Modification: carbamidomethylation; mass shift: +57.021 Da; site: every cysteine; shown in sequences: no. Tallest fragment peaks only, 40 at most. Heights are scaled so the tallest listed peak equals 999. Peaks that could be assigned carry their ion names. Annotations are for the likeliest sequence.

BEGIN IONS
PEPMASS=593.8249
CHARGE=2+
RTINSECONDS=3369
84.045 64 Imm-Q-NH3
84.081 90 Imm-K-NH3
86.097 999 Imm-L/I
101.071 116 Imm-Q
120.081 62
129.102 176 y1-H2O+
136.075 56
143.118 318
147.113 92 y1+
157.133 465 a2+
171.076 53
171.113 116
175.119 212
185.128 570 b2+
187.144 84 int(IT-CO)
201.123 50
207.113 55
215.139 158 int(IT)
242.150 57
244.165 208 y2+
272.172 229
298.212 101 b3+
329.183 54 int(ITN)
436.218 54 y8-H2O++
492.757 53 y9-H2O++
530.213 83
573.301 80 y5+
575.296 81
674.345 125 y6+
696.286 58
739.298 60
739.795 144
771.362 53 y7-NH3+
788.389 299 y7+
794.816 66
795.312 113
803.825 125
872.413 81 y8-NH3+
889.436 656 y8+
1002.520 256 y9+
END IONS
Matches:
1. ALITNTNSQPK - secure
Monoisotopic mass: 1185.6354 Da
Measured neutral mass: 1185.635 Da

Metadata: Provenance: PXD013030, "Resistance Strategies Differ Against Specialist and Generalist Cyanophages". The sample: organism: Synechococcus; treatment: cyanophage infection. Peptides were generated by digestion with trypsin. Fragmentation: HCD; instrument: Q Exactive.